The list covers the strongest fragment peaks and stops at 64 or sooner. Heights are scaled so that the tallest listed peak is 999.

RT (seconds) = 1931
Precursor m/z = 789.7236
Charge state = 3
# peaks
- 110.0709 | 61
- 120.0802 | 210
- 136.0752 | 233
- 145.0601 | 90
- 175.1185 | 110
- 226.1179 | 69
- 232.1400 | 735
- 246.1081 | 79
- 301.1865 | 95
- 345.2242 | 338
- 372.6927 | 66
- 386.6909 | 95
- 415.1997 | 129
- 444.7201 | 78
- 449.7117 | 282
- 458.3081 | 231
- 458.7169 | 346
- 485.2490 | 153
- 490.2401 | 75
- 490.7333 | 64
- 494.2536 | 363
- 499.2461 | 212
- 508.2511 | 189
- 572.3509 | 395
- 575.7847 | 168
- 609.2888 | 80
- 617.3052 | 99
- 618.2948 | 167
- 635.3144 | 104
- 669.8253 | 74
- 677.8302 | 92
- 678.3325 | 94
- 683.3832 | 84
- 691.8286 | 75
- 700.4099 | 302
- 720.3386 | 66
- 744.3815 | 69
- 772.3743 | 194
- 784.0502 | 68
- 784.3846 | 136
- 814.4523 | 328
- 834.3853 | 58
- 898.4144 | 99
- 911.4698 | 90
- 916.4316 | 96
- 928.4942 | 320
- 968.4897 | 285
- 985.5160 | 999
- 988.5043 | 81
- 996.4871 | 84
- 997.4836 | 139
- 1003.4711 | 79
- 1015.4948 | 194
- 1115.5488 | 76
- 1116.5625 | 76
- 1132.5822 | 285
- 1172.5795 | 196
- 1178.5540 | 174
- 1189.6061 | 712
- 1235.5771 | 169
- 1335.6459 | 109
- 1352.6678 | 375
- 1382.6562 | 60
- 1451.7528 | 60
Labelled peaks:
175.1185 y1 +R
232.1400 y2 +G
345.2242 y3 +I
458.3081 y4 +L
572.3509 y5 +N
700.4099 y6 +Q
814.4523 y7 +N
928.4942 y8 +N
985.5160 y9 +G
1132.5822 y10 +F
1189.6061 y11 +G
1352.6678 y12 +Y
145.0601 b2 +SG
246.1081 b3 +T
635.3144 b6 +NKF
772.3743 b7 +H
386.6909 b7++
415.1997 b8++ +G
916.4316 b9 +S
458.7169 b9++
1015.4948 b10 +V
508.2511 b10++
1178.5540 b11 +Y
1235.5771 b12 +G
618.2948 b12++
1382.6562 b13 +F
691.8286 b13++
720.3386 b14++ +G
834.3853 b16++ +NN
898.4144 b17++ +Q
683.3832 y6-NH3
911.4698 y8-NH3
968.4897 y9-NH3
1115.5488 y10-NH3
1172.5795 y11-NH3
1335.6459 y12-NH3
617.3052 b6-H2O
449.7117 b9-H2O++
997.4836 b10-H2O
499.2461 b10-H2O++
609.2888 b12-H2O++
744.3815 a7
784.0502 p-NH3+++
110.0709 imm. H
120.0802 imm. F
136.0752 imm. Y
784.3846 p-NH3+++ iso1
Peptide matches:
1) SGTNKFHGSVYGFGNNQNLIGR - confident
Molecular formula: C103H155N33O32 | Theoretical neutral mass: 2366.1516 Da | Precursor mass error: -1.1 ppm | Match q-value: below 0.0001 | Neutral mass: 2366.149 Da | Residues whose order the peaks leave open: S1-G2, N4-F6

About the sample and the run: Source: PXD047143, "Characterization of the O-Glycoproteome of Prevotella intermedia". The sample analysed here came from Prevotella intermedia ATCC 25611 = DSM 20706. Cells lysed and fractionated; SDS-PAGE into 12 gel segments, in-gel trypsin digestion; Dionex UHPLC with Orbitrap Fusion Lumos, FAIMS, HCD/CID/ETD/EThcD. The sample: strain: ATCC 25611. Digested with trypsin. Instrument = Orbitrap Fusion Lumos.